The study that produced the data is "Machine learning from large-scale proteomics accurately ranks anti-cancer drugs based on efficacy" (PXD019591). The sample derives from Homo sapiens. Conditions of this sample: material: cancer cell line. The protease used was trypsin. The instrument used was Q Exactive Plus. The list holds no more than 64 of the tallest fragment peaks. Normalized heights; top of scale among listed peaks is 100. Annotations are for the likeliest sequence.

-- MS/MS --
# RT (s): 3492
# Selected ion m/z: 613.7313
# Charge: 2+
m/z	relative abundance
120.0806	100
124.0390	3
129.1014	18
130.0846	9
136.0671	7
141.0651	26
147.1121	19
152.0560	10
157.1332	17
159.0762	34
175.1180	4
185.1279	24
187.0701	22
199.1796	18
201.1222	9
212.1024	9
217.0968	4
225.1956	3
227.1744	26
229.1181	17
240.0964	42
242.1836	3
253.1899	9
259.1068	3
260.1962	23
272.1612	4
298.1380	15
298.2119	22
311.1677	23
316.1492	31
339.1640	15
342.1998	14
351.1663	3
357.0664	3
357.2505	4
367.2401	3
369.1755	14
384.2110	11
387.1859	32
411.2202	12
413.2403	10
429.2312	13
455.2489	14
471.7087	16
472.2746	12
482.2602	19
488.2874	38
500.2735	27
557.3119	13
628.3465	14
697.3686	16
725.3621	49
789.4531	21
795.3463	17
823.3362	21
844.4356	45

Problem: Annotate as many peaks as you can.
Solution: 120.08 [imm(F)] | 129.10 [y1-H2O] | 130.08 [y1-NH3] | 147.11 [y1] | 159.08 [a2] | 187.07 [b2] | 260.20 [y2] | 471.71 [y8-H3PO4++] | 488.29 [y4] | 557.31 [y5-H3PO4] | 628.35 [y6-H3PO4] | 795.35 [y7-H3PO4]

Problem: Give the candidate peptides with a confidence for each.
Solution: GEFS[Phospho]AS[Phospho]PMLK, 99%